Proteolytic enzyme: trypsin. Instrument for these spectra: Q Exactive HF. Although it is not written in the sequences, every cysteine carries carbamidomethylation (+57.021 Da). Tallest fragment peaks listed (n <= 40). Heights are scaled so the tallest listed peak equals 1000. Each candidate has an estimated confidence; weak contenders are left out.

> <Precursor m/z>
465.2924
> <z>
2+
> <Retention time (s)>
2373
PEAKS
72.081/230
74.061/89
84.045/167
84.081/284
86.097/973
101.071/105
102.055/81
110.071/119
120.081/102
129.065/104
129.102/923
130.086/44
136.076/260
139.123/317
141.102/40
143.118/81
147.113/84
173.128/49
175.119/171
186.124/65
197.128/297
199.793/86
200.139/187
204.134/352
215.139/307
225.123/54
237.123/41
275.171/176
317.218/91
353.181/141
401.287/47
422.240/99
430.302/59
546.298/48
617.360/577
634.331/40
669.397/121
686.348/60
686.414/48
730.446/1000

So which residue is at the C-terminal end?
Arginine, R.

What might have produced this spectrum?
AKLSELLR
How sure: highly likely, 95%

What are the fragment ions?
y1 +R: 175.119
y3 +LL: 401.287
y5 +SE: 617.360
y6 +L: 730.446
b2 +AK: 200.139
immonium E-H2O: 84.045
immonium K-NH3: 84.081
immonium L/I: 86.097
immonium E: 102.055

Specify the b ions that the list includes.
b2.

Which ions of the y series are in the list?
y1, y3, y5 and y6.

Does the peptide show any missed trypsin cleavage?
The sequence shows 1: after K2.